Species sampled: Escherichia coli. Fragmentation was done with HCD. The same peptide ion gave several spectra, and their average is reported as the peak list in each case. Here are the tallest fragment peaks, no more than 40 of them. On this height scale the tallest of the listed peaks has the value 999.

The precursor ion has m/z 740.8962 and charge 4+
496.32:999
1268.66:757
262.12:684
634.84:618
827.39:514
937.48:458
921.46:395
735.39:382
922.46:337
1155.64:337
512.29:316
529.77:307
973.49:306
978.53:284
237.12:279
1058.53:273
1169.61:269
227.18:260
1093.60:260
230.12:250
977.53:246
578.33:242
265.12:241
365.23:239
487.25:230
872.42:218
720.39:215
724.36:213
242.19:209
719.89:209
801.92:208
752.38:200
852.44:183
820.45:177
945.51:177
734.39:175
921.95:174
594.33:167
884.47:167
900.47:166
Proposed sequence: LKPLN[+0.9840]VN[+0.9840]GQQVETVGIPIHWGFEGVAR
Est. probability: 90%
Formula: C135H210N36O39; Calculated mass: 2959.5556 Da; Share of listed intensity explained: 31%; Cleavages seen: 7 of 26; Source protein: Formate dehydrogenase, nitrate-inducible, major subunit (fdnG, P24183); Protein's organism: Escherichia coli
Fragment ions:
m/z 242.19: b2
m/z 529.77: y9 2+
m/z 634.84: y11 2+
m/z 719.89: y13 2+
m/z 720.39: y13 2+ 13C
m/z 735.39: y7
m/z 884.47: y16 2+
m/z 921.46: y8
m/z 922.46: y8 13C
m/z 1058.53: y9
m/z 1268.66: y11